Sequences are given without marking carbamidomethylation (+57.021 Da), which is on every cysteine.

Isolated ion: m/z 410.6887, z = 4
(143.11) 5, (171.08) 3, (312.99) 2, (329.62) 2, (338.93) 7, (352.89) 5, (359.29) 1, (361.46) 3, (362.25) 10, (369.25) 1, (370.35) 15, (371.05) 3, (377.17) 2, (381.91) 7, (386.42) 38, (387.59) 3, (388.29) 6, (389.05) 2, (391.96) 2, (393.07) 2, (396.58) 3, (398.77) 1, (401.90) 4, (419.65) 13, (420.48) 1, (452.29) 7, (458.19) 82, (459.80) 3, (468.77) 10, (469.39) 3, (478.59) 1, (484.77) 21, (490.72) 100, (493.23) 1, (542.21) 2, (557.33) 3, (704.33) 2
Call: GLDRDFVSRDHS(+79.97)R
Chance of being right: 0.55
Not ruled out: GLDRDFVS(+79.97)RDHSR (0.40)
The peaks do not settle the modification site.
Identified fragments, assuming the first:
- 143.11: a2
- 171.08: b2
- 352.89: b6^2
- 362.25: y8^3
- 370.35: y6-H3PO4^2
- 386.42: precursor-H3PO4^4
- 458.19: y11-H3PO4^3
- 459.80: y7-H2O^2
- 468.77: y7^2
- 484.77: y11-H2O^3
- 490.72: y11^3
- 542.21: y8^2
- 557.33: b5
- 704.33: b6

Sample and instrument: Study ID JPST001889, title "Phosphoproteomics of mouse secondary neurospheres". Sample species: Mus musculus. Conditions of this sample: material: secondary neurospheres (neural stem cells). The sample was digested using trypsin. Tandem mass spectra were obtained on LTQ Orbitrap. MS2 resolution: low (0.5 m/z tolerance).